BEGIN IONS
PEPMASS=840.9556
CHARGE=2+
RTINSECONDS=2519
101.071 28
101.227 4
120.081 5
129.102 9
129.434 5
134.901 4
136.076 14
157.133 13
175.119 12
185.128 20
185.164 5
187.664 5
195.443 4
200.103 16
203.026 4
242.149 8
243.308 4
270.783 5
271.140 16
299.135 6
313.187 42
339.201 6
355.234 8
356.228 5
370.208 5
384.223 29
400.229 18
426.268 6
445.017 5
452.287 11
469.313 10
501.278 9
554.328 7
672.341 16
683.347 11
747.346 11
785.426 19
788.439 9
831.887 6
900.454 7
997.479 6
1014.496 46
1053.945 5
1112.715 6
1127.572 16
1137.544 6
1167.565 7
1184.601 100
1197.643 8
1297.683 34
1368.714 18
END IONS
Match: LAQALGINDLGNTPQR
Estimated probability: 99%
Modifications: none
Chemical formula: C71H121N23O24
Monoisotopic mass: 1679.8955 Da
Precursor mass error: +0.7 ppm
Cleavages seen: 12 of 15
Precursor neutral mass: 1679.897 Da
Peak labels: 1184.601 = y11, 1014.496 = y9, 313.187 = b3, 1297.683 = y12, 384.223 = b4, 101.071 = Imm-Q, 185.128 = b2, 785.426 = y7, 1368.714 = y13, 400.229 = y3, 672.341 = y6, 200.103 = int(AQ), 271.140 = int(AQA), 1127.572 = y10, 157.133 = a2, 175.119 = y1, 501.278 = y4, 242.149 = int(ALG), 355.234 = int(ALGI), 1167.565 = y11-NH3, 554.328 = b6, 900.454 = y8, 370.208 = int(QALG), 356.228 = a4

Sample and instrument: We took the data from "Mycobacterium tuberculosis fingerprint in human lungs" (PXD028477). The study covers Homo sapiens and Mycobacterium tuberculosis H37Rv. Sample conditions: material: exhaled breath condensate; extract: total protein, trypsin digest. Peptides were produced with trypsin as the protease. Instrument: Q Exactive HF-X.